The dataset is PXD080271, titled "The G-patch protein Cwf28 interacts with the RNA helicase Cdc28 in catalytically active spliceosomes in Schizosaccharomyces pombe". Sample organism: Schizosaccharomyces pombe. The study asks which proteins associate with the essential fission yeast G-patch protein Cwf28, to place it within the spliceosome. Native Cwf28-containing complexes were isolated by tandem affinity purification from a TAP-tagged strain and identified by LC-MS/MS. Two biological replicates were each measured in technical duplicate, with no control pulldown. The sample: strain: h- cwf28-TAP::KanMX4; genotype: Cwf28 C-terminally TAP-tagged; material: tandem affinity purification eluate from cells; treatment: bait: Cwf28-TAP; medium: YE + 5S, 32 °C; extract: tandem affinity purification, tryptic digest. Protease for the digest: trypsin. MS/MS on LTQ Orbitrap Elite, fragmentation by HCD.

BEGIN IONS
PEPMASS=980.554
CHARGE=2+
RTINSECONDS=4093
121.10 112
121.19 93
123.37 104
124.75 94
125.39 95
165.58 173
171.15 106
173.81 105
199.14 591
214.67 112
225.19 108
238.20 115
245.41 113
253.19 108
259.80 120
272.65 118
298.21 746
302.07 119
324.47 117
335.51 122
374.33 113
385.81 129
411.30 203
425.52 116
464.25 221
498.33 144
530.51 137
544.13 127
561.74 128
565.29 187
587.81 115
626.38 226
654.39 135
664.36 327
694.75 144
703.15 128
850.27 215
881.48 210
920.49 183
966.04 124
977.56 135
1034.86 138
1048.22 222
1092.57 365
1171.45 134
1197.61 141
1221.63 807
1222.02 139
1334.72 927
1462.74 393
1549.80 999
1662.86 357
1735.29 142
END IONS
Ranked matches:
1. VVVLSQLEDTLVVTGPYK	near certain
PTMs: none | Elemental formula: C90H150N20O28 | Theoretical neutral mass: 1959.0928 Da | Bonds covered: 11 of 17 | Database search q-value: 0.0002 | Observed mass: 1959.093 Da | Stretches of unproven order: T10-V12, G15-K18
Interpreted peaks: y4 464.25 | y5 565.29 | y6 664.36 | y9 977.56 | y10 1092.57 | y11 1221.63 | y12 1334.72 | y13 1462.74 | y14 1549.80 | y15 1662.86 | y16++ 881.48 | b2 199.14 | b3 298.21 | b4 411.30 | b5 498.33 | b6 626.38 | a2 171.15